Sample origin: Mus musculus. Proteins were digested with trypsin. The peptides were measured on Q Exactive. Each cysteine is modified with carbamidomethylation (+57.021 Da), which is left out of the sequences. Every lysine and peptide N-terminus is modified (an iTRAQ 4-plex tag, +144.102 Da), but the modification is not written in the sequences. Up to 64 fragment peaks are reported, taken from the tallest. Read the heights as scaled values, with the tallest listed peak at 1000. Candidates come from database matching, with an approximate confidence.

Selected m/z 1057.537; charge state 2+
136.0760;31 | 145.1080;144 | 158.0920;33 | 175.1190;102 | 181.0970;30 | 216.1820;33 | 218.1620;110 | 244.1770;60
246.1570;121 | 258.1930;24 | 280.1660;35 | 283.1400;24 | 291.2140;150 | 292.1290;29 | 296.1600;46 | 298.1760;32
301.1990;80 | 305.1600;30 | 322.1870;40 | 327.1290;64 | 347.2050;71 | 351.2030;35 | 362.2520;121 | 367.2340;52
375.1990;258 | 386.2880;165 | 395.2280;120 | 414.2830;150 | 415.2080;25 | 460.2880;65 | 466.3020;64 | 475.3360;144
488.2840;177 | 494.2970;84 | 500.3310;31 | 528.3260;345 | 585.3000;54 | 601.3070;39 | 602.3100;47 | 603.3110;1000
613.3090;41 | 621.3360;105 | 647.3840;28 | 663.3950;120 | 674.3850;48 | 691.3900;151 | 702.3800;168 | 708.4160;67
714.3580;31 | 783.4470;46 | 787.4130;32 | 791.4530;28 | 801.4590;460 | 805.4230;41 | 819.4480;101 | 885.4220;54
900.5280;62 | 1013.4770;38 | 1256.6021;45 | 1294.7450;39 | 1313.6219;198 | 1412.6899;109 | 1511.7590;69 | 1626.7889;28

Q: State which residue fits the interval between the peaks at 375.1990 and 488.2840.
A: The gap comes to 113.0850. The residue that fits is leucine or isoleucine (L/I), residue mass 113.0841.

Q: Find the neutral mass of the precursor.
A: 2113.059 Da, calculated as (m/z − 1.00728) × 2.

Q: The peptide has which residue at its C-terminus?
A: Residue: arginine (R).

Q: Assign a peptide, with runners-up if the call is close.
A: TELDVVGGSVQGNTYQFR
Posterior probability: 99%
Close rivals: nothing close

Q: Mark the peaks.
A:
136.08 imm. Y
145.11 cleaved tag
158.09 y1-17
175.12 y1
218.16 a1
246.16 b1
292.13 internal YQ
305.16 y2-17
322.19 y2
347.21 a2
375.20 b2
460.29 a3
488.28 b3
585.30 b4-18
603.31 b4
613.31 y4
674.39 a5
702.38 b5
714.36 y5
885.42 y7
1013.48 y8
1256.60 y11
1313.62 y12
1412.69 y13
1511.76 y14
1626.79 y15

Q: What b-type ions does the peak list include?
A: b1, b2, b3, b4 and b5.